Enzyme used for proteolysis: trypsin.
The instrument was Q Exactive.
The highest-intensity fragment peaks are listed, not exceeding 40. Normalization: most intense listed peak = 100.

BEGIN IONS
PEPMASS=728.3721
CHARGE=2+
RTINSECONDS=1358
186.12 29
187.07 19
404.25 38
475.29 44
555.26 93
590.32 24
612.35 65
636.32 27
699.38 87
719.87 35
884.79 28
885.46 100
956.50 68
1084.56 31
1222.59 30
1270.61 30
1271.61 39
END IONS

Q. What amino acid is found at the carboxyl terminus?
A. K (lysine).

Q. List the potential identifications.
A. GKGEQAWSHAGISK
Estimated confidence: very strong

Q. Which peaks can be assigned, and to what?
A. 186.12 is b2, 187.07 is internal-GE, 404.25 is y4, 475.29 is y5, 555.26 is b11++, 612.35 is y6, 699.38 is y7, 719.87 is parent-NH3++, 885.46 is y8, 956.50 is y9, 1084.56 is y10, 1222.59 is b12, 1270.61 is y12, 1271.61 is y12 isotope

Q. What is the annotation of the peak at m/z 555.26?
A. m/z 555.26 is b11++: the first 11 residues (GKGEQAWSHAG), charge 2+.

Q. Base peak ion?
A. You are looking at y8 at m/z 885.46, which corresponds to the last 8 residues (WSHAGISK), charge 1+.

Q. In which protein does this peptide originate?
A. Titin (Ttn, A2ASS6), residues 29292 to 29305.